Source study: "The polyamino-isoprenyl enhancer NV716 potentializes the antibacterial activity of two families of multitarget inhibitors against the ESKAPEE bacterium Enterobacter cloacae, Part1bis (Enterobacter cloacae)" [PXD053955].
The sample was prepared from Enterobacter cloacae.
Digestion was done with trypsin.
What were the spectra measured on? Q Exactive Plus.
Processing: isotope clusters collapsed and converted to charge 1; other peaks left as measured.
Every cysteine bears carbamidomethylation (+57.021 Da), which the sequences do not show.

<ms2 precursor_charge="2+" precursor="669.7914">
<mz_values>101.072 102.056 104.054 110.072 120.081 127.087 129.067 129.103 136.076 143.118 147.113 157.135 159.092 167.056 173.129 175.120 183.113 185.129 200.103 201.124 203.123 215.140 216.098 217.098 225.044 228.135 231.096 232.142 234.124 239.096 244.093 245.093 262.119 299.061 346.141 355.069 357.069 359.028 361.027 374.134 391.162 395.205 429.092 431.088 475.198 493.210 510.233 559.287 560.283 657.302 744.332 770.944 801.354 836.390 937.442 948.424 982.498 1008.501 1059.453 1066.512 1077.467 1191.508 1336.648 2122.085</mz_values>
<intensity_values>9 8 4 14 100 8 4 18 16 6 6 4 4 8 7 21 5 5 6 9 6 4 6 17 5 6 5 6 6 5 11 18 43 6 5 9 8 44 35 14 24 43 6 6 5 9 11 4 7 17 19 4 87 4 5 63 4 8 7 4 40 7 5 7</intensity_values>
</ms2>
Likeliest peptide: FNEFGSFDYGR
Confidence in the match: high
Modified residues: none
Molecular formula: C62H79N15O19
Share of listed intensity explained: 63%
Cleavages seen: 10 of 10
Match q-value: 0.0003
Order not fixed by the main ion series: none
Fragment ions: 175.120 = y1, 232.142 = y2, 395.205 = y3, 510.233 = y4, 657.302 = y5, 744.332 = y6, 801.354 = y7, 948.424 = y8, 1077.467 = y9, 1191.508 = y10, 262.119 = b2, 391.162 = b3, 493.210 = y4-NH3, 1059.453 = y9-H2O, 245.093 = b2-NH3, 374.134 = b3-NH3, 234.124 = a2, 216.098 = int NE-CO, 244.093 = int NE, 102.056 = immonium E, 120.081 = immonium F, 136.076 = immonium Y